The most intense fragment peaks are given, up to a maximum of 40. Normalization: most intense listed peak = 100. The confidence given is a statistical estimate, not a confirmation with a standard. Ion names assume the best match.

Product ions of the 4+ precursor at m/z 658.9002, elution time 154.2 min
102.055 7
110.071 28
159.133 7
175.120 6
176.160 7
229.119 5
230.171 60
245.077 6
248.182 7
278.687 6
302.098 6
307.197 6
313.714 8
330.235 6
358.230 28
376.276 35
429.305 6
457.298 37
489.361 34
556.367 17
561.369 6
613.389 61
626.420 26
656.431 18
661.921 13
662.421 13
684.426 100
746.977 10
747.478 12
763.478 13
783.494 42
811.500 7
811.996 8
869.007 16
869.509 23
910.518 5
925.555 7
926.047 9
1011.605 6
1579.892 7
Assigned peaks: 376.276 y1 +K[TMT6plex], 489.361 y2 +L, 626.420 y3 +H, 313.714 y3²⁺, 763.478 y4 +H, 661.921 y7²⁺ +TTK[TMT6plex], 746.977 y9²⁺ +GL, 811.500 y10²⁺ +E, 869.007 y11²⁺ +D, 925.555 y12²⁺ +I, 358.230 b1 +[TMT6plex]-Q, 457.298 b2 +V, 556.367 b3 +V, 613.389 b4 +G, 684.426 b5 +A, 783.494 b6 +V, 1011.605 b8 +ID, 330.235 a1, 429.305 a2, 656.431 a5, 229.119 int(ID), 245.077 int(DE), 302.098 int(DEG), 102.055 immonium E, 110.071 immonium H, 230.171 intact tag, 662.421 y7²⁺ 13C, 747.478 y9²⁺ 13C, 811.996 y10²⁺ 13C, 869.509 y11²⁺ 13C
Suggested sequence: [TMT6plex]-QVVGAVIDEGLTTK[TMT6plex]HHLK[TMT6plex], probability 99%
Precursor error: +1.4 ppm | Matched intensity: 91% | Cleavages seen: 14 of 17 | Precursor neutral mass: 2631.572 Da | Order not fixed by the main ion series: G10-L11, T12-K14

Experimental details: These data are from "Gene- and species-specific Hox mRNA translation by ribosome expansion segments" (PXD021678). The sample was obtained from Mus musculus. Sample details: strain: C3H/10T1/2; material: cell lysate; extract: 4xS1m aptamer RNA pulldown, RNase A eluate. For digestion, trypsin was used. The spectra come from LTQ Orbitrap Elite, and fragmentation was by HCD.